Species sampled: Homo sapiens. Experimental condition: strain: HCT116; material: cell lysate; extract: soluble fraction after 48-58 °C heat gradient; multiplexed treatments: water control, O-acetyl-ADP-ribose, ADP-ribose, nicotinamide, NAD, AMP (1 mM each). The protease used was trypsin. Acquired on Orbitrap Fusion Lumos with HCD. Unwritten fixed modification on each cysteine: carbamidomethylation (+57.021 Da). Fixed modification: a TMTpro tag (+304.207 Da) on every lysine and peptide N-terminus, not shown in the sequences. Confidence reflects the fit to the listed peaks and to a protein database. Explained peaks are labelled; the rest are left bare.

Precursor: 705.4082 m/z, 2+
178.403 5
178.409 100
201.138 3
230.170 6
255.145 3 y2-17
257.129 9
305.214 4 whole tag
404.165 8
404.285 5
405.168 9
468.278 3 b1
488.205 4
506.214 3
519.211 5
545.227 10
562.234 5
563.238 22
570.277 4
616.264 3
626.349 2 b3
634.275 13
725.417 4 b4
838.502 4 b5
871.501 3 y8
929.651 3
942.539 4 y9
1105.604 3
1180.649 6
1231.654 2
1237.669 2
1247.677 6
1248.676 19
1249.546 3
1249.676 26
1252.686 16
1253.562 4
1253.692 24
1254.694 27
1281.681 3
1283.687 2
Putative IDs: {"YASVLTAQPR": "85%"}
Modified residues: only the fixed ones
Elemental formula: C57[13C]7H105N15[15N]2O18
Precursor error: +1.4 ppm
Protein: Elongation factor 2 (EEF2, P13639)
Residues: 730-739
Organism: Homo sapiens
Measured neutral mass: 1408.802 Da
Stretches of unproven order: T6-R10